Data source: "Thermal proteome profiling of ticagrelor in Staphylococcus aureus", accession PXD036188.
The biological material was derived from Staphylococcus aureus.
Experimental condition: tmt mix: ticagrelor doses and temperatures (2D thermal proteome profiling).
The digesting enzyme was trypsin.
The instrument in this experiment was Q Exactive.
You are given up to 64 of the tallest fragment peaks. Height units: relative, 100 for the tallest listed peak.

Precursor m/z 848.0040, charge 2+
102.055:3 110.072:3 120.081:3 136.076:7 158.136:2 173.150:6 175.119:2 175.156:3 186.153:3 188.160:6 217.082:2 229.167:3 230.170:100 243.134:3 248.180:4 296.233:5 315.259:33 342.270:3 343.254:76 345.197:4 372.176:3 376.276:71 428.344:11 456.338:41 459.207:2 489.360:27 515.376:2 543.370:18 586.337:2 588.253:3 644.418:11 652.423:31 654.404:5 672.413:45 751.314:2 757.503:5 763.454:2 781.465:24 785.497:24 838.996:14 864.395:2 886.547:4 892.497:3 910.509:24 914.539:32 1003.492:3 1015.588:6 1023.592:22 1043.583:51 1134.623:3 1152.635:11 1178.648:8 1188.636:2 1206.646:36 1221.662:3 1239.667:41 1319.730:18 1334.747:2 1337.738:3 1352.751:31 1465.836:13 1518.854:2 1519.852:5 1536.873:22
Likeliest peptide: [TMT6plex]-LISELEEYIK[TMT6plex]
How sure: very high, 99%
Also possible: none
Modifications: a TMT 6/10/11-plex tag on the N-terminus and a TMT 6/10/11-plex tag on K10
Intensity explained: 89%
Cleavages seen: 9 of 9
Identified fragments: 230.170 tag ion | 343.254 b1 | 376.276 y1 | 1043.583 b7 | 672.413 b4 | 456.338 b2 | 1239.667 y8 | 1206.646 b8 | 315.259 a1 | 914.539 b6 | 652.423 y3 | 1352.751 y9 | 489.360 y2 | 781.465 y4 | 910.509 y5 | 785.497 b5 | 1023.592 y6 | 1319.730 b9 | 543.370 b3 | 838.996 p-H2O²⁺ | 428.344 a2 | 1152.635 y7 | 644.418 a4 | 1178.648 a8 | 136.076 imm(Y) | 1015.588 a7 | 654.404 b4-H2O | 757.503 a5 | 886.547 a6 | 102.055 imm(E) | 1221.662 y8-H2O | 892.497 y5-H2O | 372.176 int. ELE | 1134.623 y7-H2O | 243.134 int. EL | 515.376 a3 | 1334.747 y9-H2O | 459.207 int. SELE | 763.454 y4-H2O | 1188.636 b8-H2O | 217.082 int. SE